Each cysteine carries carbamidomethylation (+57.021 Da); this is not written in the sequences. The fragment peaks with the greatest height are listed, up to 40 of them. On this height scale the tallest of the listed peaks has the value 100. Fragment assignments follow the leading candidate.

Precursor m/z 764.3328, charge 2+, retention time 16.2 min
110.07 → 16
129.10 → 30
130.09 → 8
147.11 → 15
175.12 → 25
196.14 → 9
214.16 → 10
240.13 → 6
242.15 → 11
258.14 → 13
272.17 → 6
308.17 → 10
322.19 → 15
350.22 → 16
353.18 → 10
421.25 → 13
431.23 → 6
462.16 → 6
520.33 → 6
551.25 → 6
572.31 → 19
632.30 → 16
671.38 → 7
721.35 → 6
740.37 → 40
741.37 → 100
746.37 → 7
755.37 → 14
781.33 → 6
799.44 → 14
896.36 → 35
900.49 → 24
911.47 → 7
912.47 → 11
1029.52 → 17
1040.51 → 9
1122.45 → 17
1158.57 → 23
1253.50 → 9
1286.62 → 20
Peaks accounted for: b7 = 896.36 | y1-18 = 129.10 | b9 = 1122.45 | y5 = 632.30 | y1 = 147.11 | y2-17 = 258.14 | b10 = 1253.50 | y1-17 = 130.09 | b6 = 781.33 | b4 = 462.16
Rank 1: DSQMYRDPEMQK
Posterior probability: 0.99
PTMs: none | Molecular formula: C62H98N18O23S2 | Theoretical neutral mass: 1526.6494 Da | Explained intensity: 24% | From protein: Uncharacterized protein LOC100576934 (LOC100576934, A0A7M7MTV3) | Position in protein: 255-266 | Protein's organism: Apis mellifera | Stretches of unproven order: D1-M4, Y5-R6, P8-E9
Further peaks fit a co-eluting peptide: QLQEETQVTQAPR (2+, m/z 764.39): y1 = 175.12 | b2 = 242.15 | y2 = 272.17 | y5 = 572.31 | y6 = 671.38 | y8 = 900.49 | y10 = 1158.57

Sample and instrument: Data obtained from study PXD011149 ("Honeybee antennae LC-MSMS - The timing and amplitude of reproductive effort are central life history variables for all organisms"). The biological material was derived from Apis mellifera. Digest: trypsin. Mass spectrometer: Q Exactive.